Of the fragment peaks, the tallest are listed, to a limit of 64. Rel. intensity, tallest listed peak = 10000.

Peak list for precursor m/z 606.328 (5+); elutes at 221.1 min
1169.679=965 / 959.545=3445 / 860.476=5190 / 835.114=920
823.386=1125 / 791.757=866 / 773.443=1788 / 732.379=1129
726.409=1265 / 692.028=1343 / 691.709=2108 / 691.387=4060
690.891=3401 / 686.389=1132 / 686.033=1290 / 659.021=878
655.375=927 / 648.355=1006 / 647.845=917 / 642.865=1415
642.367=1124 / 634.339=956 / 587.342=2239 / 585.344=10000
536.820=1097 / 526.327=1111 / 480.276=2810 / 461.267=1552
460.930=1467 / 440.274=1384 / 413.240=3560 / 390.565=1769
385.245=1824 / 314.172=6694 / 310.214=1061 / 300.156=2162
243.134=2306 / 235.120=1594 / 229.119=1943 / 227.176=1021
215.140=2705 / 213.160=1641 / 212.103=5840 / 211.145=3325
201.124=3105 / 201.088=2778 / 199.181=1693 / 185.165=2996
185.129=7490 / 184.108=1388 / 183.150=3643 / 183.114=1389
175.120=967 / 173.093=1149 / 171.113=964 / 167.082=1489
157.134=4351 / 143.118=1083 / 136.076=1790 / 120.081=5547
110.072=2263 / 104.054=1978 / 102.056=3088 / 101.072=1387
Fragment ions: Q immonium (101.072) | E immonium (102.056) | M immonium (104.054) | H immonium (110.072) | F immonium (120.081) | internal AV-CO (143.118) | a(2) (157.134) | internal AV (171.113) | internal AE-CO (173.093) | internal PL-CO (183.150) | internal PN-CO (184.108) | b(2) (185.129) | internal VL-CO (185.165) | internal AE (201.088) | internal EV-CO (201.124) | internal PL (211.145) | internal PN (212.103) | internal VL (213.160) | internal LE-CO (215.140) | internal EV (229.119) | internal PH (235.120) | internal LE (243.134) | internal AEV (300.156) | internal PLV (310.214) | b(3) (314.172) | a(4) (385.245) | y(10)³⁺ (390.565) | b(4) (413.240) | y(3) (440.274) | y(12)³⁺ (460.930) | y(12)³⁺ isotope (461.267) | y(8)²⁺ (480.276) | b(5) (526.327) | y(9)²⁺ (536.820) | y(10)²⁺ (585.344) | y(4) (587.342) | y(11)²⁺ (642.367) | y(11)²⁺ isotope (642.865) | y(17)³⁺ (659.021) | y(12)²⁺ (690.891) | y(12)²⁺ isotope (691.387) | b(7) (726.409) | y(6) (773.443) | y(21)³⁺ (791.757) | y(7) (860.476) | y(8) (959.545) | y(10) (1169.679)
Matches:
- LAEVLEAVMPHLDQTPNPLVSSVFHRK, 99%
Chemical formula: C136H219N37O39S; Theoretical neutral mass: 3026.6012 Da; Explained intensity: 86%; Cleavages seen: 16 of 26; Protein match: Ubiquitin conjugation factor E4 A (UBE4A, Q14139); Observed mass: 3026.604 Da; Residues the ladder does not order: L1-A2, V8-P10, H11-T15, S22-V23, H25-K27

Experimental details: Sample origin: Homo sapiens. HLA class I peptidomes were profiled by immunoprecipitation and LC-MS/MS across several cancer cell lines and primary fibroblasts to examine how protein abundance and turnover shape antigen presentation. Peptides from multiple allelic binding specificities were identified, and binding motifs were determined. Conditions of this sample: material: cells; extract: HLA class I bound peptides (immunoprecipitation); fraction: SCX fraction 3. Fragmentation: HCD.